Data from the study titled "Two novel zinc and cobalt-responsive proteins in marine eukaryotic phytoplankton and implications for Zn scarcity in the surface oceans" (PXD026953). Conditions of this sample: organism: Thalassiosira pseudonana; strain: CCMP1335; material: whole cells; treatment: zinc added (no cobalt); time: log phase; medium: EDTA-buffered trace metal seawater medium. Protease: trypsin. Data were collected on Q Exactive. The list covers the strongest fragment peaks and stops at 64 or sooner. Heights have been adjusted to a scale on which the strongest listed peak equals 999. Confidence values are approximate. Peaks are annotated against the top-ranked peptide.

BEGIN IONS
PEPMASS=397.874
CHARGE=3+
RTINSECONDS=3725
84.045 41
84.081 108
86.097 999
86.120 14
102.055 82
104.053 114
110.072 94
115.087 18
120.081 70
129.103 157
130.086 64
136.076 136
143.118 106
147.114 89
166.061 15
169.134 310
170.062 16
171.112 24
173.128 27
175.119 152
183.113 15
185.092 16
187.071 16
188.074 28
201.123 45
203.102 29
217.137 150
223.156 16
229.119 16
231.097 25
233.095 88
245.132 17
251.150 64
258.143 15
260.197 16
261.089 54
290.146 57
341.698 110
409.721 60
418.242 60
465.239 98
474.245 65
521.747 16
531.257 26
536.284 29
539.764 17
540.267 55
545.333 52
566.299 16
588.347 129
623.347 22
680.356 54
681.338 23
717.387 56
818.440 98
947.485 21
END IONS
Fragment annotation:
m/z 175.119: y1 +R
m/z 290.146: y2 +D
m/z 418.242: y3 +K
m/z 588.347: y5 +GL
m/z 717.387: y6 +E
m/z 818.440: y7 +T
m/z 409.721: y7++
m/z 947.485: y8 +E
m/z 474.245: y8++
m/z 539.764: y9++ +M
m/z 245.132: b2 +LM
m/z 465.239: y8-H2O++
m/z 531.257: y9-NH3++
m/z 217.137: a2
m/z 143.118: int GL-CO
m/z 171.112: int GL
m/z 187.071: int EG
m/z 203.102: int ET-CO
m/z 231.097: int ET
m/z 233.095: int ME-CO
m/z 261.089: int ME
m/z 84.045: imm E-H2O
m/z 84.081: imm K-NH3
m/z 86.097: imm L/I
m/z 102.055: imm E
m/z 104.053: imm M
Shortlist:
1) LMETEGLKDR | 99%
Modified residues: none | Calculated monoisotopic mass: 1190.5965 Da | Intensity explained: 63% | Bonds covered: 8 of 9 | Order not fixed by the main ion series: G6-L7